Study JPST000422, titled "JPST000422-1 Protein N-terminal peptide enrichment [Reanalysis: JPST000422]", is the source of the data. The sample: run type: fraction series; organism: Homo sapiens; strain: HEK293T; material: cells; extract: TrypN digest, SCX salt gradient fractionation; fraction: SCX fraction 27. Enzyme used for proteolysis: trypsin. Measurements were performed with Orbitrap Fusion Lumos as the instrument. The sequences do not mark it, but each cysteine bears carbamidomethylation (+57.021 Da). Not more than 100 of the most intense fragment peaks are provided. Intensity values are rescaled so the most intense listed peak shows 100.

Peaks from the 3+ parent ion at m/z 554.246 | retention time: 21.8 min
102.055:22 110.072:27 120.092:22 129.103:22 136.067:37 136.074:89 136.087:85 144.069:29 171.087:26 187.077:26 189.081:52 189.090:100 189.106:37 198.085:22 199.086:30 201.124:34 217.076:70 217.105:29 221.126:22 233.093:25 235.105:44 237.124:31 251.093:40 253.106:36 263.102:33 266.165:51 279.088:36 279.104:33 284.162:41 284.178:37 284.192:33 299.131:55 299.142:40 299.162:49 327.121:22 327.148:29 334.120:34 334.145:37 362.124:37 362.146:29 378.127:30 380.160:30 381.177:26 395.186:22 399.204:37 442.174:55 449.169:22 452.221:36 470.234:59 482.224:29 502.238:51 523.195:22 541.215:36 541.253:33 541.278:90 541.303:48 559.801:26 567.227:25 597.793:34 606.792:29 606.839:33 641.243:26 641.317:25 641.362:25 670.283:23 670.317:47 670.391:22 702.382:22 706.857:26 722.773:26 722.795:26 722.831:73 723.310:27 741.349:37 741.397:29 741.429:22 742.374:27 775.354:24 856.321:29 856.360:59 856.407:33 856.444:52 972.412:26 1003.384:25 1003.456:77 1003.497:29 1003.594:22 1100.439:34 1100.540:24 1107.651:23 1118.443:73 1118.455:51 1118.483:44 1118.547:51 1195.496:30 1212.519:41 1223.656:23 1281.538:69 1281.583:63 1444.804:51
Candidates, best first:
#1 DTYYDFDAEAADHK (near certain, 99%)
Modified residues: none | Chemical formula: C73H97N17O28 | Calculated mass: 1659.6689 Da | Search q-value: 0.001 | Observed mass: 1659.716 Da | Order taken from the database: D1-T2, H13-K14
Fragment ions:
| m/z | ion |
|---|---|
| 102.055 | imm. E |
| 110.072 | imm. H |
| 129.103 | y1-H2O |
| 136.074 | imm. Y |
| 189.090 | a2 |
| 217.076 | b2 |
| 266.165 | y2-H2O |
| 284.178 | y2 |
| 327.148 | y6-NH3^2 |
| 334.145 | internal-FDA |
| 362.124 | b3-H2O |
| 378.127 | internal-DFD |
| 380.160 | b3 |
| 381.177 | y3-H2O |
| 399.204 | y3 |
| 449.169 | internal-DFDA |
| 452.221 | y4-H2O |
| 470.234 | y4 |
| 502.238 | y9^2 |
| 541.278 | y5 |
| 670.317 | y6 |
| 722.795 | y12^2 |
| 741.349 | y7 |
| 856.360 | y8 |
| 1003.456 | y9 |
| 1100.439 | y10-H2O |
| 1118.483 | y10 |
| 1281.538 | y11 |